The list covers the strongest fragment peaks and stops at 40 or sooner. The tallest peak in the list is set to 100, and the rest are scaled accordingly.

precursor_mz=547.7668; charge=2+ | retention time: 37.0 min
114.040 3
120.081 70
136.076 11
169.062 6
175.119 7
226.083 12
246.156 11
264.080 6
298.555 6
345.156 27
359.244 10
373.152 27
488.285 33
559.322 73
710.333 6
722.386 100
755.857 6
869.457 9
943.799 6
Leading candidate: AN(-17.03)GFYAEIAR (75%)
Assignments:
114.040 3 ?
120.081 70 imm. F
136.076 11 imm. Y
169.062 6 b2
175.119 7 y1
226.083 12 b3
246.156 11 y2
264.080 6 ?
298.555 6 ?
345.156 27 a4
359.244 10 y3
373.152 27 b4
488.285 33 y4
559.322 73 y5
710.333 6 ?
722.386 100 y6
755.857 6 ?
869.457 9 y7
943.799 6 ?

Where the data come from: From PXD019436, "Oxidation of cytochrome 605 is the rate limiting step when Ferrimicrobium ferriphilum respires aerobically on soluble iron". The analysed material came from Ferrimicrobium acidiphilum DSM 19497. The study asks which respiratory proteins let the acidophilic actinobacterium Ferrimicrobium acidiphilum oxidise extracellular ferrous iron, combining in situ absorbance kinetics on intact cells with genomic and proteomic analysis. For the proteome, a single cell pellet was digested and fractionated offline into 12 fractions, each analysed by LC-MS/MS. Experimental condition: strain: DSM 19497; material: cells. The proteins underwent trypsin digestion. Instrument: Orbitrap Fusion, HCD.